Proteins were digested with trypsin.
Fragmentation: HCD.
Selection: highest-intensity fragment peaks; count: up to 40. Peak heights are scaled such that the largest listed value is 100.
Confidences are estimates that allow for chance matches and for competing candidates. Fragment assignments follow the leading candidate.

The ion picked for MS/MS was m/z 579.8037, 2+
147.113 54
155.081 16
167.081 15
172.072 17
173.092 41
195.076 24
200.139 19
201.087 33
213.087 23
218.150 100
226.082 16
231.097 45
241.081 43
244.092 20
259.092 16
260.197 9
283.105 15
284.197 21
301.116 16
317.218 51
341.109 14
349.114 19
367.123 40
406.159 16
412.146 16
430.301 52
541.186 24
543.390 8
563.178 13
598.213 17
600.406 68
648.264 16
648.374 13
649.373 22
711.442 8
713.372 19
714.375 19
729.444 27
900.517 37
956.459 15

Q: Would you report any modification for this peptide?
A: No, none.

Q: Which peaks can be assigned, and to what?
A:
ion	m/z
y1 +K	147.113
y2 +A	218.150
y3 +V	317.218
y4 +L	430.301
y5 +I	543.390
y6 +G	600.406
y7 +E	729.444
y9 +GN	900.517
b2 +EE	259.092
y2-H2O	200.139
y7-H2O	711.442
b2-H2O	241.081
b4-H2O	412.146
b5-H2O	541.186
b6-H2O	598.213
a2	231.097
GN internal	172.072
NE-H2O internal	226.082
NE internal	244.092
EGN-H2O internal	283.105
GIL internal	284.197
EGN internal	301.116

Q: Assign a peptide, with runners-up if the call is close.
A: {"EEGNEGILVAK": "almost certain"}

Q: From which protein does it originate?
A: Class III signal peptide-containing protein (B9G79_05695, A0A1Z3N6L6, Bdellovibrio bacteriovorus), residues 33 to 43.